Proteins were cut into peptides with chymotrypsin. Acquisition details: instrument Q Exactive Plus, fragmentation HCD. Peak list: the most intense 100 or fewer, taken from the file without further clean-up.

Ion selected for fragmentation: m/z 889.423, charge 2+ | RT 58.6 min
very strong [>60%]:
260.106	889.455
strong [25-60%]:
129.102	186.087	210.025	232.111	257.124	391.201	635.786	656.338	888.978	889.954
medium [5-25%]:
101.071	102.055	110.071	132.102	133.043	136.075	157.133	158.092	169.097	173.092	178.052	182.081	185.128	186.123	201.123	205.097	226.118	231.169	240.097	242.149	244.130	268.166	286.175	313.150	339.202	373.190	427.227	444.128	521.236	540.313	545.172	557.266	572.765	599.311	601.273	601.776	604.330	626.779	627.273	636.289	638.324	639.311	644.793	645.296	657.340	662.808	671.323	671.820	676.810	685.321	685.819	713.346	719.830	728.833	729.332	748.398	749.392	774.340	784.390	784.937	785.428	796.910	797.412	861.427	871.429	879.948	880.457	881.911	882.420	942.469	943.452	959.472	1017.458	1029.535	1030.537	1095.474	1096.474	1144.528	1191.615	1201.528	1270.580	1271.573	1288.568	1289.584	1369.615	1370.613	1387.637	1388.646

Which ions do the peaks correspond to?
132.102 [y1]; 231.169 [y2]; 391.201 [y3]; 186.087 [b2]; 257.124 [b3]; 557.266 [b6]; 656.338 [b7]; 713.346 [b8]; 784.390 [b9]; 871.429 [b10]; 942.469 [b11]; 1144.528 [b13]; 572.765 [b13(2+)]; 1201.528 [b14]; 601.273 [b14(2+)]; 1288.568 [b15]; 644.793 [b15(2+)]; 1387.637 [b16]; 774.340 [b17(2+)]; 373.190 [y3-18]; 240.097 [b3-17]; 638.324 [b7-18]; 639.311 [b7-17]; 1270.580 [b15-18]; 635.786 [b15-18(2+)]; 1369.615 [b16-18]; 685.321 [b16-18(2+)]; 158.092 [a2]; 226.118 [int. GSV-18]; 244.130 [int. GSV]; 133.043 [C(cam) immonium]; 601.776 [b14(2+) isotope]; 636.289 [b15-18(2+) isotope]; 645.296 [b15(2+) isotope]; 657.340 [b7 isotope]; 685.819 [b16-18(2+) isotope]; 1271.573 [b15-18 isotope]; 1370.613 [b16-18 isotope]; 1388.646 [b16 isotope]

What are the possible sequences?
#1 NAAGDKVGASASDGSVC[Carbamidomethyl]VL 99%